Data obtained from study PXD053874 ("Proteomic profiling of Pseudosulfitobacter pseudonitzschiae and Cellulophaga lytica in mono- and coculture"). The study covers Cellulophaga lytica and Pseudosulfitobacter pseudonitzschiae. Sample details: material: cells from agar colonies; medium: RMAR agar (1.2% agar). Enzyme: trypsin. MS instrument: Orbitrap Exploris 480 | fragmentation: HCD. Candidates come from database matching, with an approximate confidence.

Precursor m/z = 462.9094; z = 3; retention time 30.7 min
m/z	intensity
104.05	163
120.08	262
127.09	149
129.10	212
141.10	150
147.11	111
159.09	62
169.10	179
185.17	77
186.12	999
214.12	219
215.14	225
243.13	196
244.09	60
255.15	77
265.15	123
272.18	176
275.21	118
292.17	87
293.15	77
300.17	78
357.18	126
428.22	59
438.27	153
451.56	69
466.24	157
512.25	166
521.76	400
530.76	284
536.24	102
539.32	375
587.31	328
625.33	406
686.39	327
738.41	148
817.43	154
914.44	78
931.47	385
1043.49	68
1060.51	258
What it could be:
1) NVIENMFTYKK (confidence 0.99)
PTMs: none
Formula: C63H99N15O18S
Error: +3.6 ppm
Share of listed intensity explained: 73%
Bond coverage: 9 of 10
Protein: TonB-dependent receptor plug (Celly_2491, F0RI27)
Residues: 496-506
Neutral mass: 1385.706 Da
Fragment matches:
104.05	163	immonium M
120.08	262	immonium F
127.09	149	?
129.10	212	y1-H2O
141.10	150	?
147.11	111	y1
159.09	62	?
169.10	179	?
185.17	77	?
186.12	999	a2
214.12	219	b2
215.14	225	internal-IE-CO
243.13	196	internal-IE
244.09	60	internal-EN
255.15	77	?
265.15	123	?
272.18	176	?
275.21	118	y2
292.17	87	internal-YK
293.15	77	?
300.17	78	?
357.18	126	internal-IEN
428.22	59	?
438.27	153	y3
451.56	69	?
466.24	157	y7++
512.25	166	?
521.76	400	y8-H2O++
530.76	284	y8++
536.24	102	?
539.32	375	y4
587.31	328	y9++
625.33	406	?
686.39	327	y5
738.41	148	?
817.43	154	y6
914.44	78	y7-NH3
931.47	385	y7
1043.49	68	y8-NH3
1060.51	258	y8